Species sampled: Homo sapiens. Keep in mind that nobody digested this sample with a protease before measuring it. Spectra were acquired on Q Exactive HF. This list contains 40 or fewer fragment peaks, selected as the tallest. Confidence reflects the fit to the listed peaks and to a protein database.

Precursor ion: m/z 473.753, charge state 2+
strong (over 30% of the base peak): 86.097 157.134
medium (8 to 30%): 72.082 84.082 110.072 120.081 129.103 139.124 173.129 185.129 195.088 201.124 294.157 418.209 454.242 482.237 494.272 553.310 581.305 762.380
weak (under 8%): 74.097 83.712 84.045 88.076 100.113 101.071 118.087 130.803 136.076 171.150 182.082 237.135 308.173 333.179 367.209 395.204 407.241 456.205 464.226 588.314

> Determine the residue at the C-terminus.
It is tyrosine (Y).

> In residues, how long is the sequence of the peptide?
It has 9 residues.

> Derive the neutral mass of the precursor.
(m/z − 1.00728) × 2 = 945.491 Da.

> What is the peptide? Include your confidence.
ALSSLGHVY [very strong]

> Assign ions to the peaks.
- V immonium, 72.08
- L/I immonium, 86.10
- H immonium, 110.07
- Y immonium, 136.08
- a2, 157.13
- LS-CO internal, 173.13
- y1, 182.08
- b2, 185.13
- GH internal, 195.09
- LS internal, 201.12
- HV internal, 237.14
- GHV internal, 294.16
- LGH internal, 308.17
- SLGH internal, 395.20
- LGHV internal, 407.24
- y3, 418.21
- y5, 588.31
- y7, 762.38

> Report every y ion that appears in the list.
y1, y3, y5 and y7.